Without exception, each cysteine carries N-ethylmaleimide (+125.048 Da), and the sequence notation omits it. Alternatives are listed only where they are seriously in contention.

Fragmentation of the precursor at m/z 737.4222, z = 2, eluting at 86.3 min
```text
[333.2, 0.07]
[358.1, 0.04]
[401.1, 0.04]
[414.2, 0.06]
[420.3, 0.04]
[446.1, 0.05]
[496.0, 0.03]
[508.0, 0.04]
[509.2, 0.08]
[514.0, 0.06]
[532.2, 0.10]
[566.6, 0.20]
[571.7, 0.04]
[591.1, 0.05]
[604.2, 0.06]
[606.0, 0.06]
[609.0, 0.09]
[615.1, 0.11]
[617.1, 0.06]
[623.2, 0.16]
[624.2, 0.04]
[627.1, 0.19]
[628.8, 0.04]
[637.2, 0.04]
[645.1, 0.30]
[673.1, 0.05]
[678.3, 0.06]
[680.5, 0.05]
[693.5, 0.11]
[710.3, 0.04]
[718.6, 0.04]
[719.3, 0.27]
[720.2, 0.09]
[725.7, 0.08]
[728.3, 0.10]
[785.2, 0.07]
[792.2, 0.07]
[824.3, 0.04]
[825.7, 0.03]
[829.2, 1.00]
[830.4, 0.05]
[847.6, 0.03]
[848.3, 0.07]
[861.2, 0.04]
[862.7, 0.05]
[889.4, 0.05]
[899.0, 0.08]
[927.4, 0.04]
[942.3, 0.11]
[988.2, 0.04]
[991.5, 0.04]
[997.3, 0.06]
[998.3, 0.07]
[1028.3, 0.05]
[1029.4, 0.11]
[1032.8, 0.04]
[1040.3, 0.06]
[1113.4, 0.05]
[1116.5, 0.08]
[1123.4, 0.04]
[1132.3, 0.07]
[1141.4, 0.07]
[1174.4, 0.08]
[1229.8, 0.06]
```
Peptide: IMLSSLPGAAISSVK
Match confidence: 0.99
Elemental formula: C65H116N16O20S
Monoisotopic mass: 1472.8273 Da
Mass error: +1.8 ppm
Cleavages seen: 7 of 14
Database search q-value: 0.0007
Measured neutral mass: 1472.830 Da
Annotated peaks: y3 at 333.2, y6 at 604.2, y9 at 829.2, y10 at 942.3, y11 at 1029.4, y12 at 1116.5, y13++ at 615.1, b3 at 358.1, b5 at 532.2, b6 at 645.1, b12 at 1141.4, b5-H2O at 514.0, b6-H2O at 627.1, b12-H2O at 1123.4, a6 at 617.1, precursor-H2O++ at 728.3

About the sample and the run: Proteolysis: trypsin. Peptides were fragmented with CID and the spectra were recorded on Orbitrap Fusion Lumos. Fragments were measured at unit resolution, so match them within 0.5 m/z.